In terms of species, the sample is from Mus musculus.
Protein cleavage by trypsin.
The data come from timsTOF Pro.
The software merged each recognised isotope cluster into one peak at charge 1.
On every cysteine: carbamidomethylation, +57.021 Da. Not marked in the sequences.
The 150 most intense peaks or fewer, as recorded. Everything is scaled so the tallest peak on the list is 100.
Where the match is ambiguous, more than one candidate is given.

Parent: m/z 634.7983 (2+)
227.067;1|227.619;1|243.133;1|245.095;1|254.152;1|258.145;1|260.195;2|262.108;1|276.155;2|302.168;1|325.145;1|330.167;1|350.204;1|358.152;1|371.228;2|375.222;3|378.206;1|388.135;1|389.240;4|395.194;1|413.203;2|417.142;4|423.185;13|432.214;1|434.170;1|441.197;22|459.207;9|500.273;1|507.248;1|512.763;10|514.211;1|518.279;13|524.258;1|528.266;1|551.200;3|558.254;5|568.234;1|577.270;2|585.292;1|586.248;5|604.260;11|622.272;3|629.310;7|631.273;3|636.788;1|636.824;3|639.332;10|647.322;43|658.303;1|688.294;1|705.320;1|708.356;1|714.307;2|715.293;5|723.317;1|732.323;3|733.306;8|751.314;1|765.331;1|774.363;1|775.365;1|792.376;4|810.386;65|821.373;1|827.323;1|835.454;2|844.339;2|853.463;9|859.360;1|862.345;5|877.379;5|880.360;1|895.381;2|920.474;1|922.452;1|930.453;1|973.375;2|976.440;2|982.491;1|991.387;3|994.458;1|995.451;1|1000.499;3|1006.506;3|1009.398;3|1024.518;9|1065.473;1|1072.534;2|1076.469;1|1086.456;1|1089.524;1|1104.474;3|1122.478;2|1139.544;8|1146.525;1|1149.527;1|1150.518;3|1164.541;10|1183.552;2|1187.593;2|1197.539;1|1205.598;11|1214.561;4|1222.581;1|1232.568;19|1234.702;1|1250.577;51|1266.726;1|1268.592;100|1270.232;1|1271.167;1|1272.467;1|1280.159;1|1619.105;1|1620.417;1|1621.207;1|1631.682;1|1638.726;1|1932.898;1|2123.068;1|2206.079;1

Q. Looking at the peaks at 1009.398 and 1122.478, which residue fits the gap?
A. That is a gap of 113.080, so it matches leucine or isoleucine (L/I) (residue mass 113.084).

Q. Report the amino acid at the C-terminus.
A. Lysine, i.e. K.

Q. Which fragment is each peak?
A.
y2 +IK: 260.195
y3 +E: 389.240
y4 +E: 518.279
y5 +E: 647.322
y6 +Y: 810.386
y7 +K(hib): 1024.518
y7++: 512.763
y8 +D: 1139.544
b3 +EDK(hib): 459.207
b4 +Y: 622.272
b5 +E: 751.314
b6 +E: 880.360
b7 +E: 1009.398
b8 +I: 1122.478
y3-H2O: 371.228
y4-H2O: 500.273
y5-H2O: 629.310
y6-H2O: 792.376
y7-H2O: 1006.506
b2-H2O: 227.067
b3-H2O: 441.197
b4-H2O: 604.260
b5-H2O: 733.306
b6-H2O: 862.345
b7-H2O: 991.387
b8-H2O: 1104.474
a5: 723.317
parent: 1268.592
internal-EI: 243.133
internal-DK(hib)-CO: 302.168
internal-DK(hib): 330.167
internal-EEE: 388.135
internal-YEEE: 551.200

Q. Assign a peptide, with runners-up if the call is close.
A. EDK(hib)YEEEIK (confidence 0.90)